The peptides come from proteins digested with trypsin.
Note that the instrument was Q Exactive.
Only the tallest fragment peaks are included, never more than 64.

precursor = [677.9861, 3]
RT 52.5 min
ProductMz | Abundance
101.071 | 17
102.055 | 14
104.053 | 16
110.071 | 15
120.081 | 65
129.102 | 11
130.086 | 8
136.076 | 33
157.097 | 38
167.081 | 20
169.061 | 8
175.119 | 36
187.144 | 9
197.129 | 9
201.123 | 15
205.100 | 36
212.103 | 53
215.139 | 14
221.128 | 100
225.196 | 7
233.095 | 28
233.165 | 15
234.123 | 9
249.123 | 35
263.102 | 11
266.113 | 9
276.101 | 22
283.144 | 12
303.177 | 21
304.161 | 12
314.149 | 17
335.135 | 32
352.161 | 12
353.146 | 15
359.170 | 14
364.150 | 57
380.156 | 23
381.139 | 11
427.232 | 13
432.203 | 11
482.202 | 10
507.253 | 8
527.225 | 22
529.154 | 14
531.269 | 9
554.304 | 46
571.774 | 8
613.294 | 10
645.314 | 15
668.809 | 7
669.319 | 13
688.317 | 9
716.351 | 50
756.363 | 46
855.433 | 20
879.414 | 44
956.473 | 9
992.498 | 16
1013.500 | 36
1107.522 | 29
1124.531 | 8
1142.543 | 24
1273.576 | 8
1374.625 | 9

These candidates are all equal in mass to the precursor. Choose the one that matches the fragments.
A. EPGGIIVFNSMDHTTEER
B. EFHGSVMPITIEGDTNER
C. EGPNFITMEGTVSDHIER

Best fit: C
b and y ions matched: 2 for A, 3 for B and 12 for C.

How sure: 0.99
Fragment ions:
120.081  F immonium
554.304  y4
756.363  y6
175.119  y1
1013.500  y9
1142.543  y10
380.156  b4-H2O
527.225  b5-H2O
855.433  y7
104.053  M immonium
110.071  H immonium
102.055  a1
359.170  internal-PNF
304.161  y2
381.139  b4-NH3
266.113  b3-H2O
956.473  y8
1374.625  y12
1273.576  y11
507.253  y9++
571.774  y10++
169.061  b2-H2O
1124.531  y10-H2O